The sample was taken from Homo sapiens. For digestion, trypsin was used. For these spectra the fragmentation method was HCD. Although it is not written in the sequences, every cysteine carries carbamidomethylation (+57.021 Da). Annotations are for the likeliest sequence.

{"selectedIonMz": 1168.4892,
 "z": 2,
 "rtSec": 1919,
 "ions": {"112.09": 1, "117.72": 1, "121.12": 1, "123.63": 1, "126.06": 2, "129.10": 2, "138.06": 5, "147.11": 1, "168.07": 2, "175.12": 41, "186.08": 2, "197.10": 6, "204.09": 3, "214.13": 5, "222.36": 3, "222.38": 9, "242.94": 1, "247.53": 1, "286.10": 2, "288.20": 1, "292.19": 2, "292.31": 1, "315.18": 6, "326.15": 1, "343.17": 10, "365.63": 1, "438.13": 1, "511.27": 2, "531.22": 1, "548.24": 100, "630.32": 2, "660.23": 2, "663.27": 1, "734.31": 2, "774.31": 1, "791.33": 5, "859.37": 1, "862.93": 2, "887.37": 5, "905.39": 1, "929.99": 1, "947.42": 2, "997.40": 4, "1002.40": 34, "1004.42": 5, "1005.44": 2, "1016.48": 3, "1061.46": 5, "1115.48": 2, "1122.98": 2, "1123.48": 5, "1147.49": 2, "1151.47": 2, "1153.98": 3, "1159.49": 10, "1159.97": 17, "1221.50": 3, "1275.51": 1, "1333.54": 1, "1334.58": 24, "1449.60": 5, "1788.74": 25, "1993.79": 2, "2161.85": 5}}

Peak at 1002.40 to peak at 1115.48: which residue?
The difference is 113.08, which corresponds to leucine or isoleucine (L/I), residue mass 113.08.

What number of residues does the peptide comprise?
Residues: 24.

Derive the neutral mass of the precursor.
Subtract 1.00728 from the m/z and multiply the result by 2: 2334.964 Da.

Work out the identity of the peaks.
548.24 = y6, 175.12 = y1, 1002.40 = b9, 1788.74 = b18, 1334.58 = y15, 1159.97 = p-17(2+), 1159.49 = p-18(2+), 343.17 = b3, 197.10 = b2-17, 315.18 = a3, 887.37 = b8, 1449.60 = y16, 1061.46 = y13, 791.33 = y9, 2161.85 = b23, 214.13 = b2, 997.40 = y21(2+), 1221.50 = y14, 1993.79 = y21, 1115.48 = b10, 947.42 = y11, 734.31 = y8, 660.23 = int. PASCED, 511.27 = b5, 531.22 = y6-17, 859.37 = a8, 774.31 = y9-17, 326.15 = b3-17, 112.09 = Imm-R-17, 663.27 = y7, 1275.51 = b11

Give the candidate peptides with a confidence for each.
GREPASCEDLCGGGVGADGGGSDR (99%)

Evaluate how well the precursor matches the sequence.
The error is +3.6 ppm, given a calculated m/z of 1168.4849.

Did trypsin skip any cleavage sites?
n = 1; after R2.

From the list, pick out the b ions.
b2, b3, b5, b8, b9, b10, b11, b18 and b23.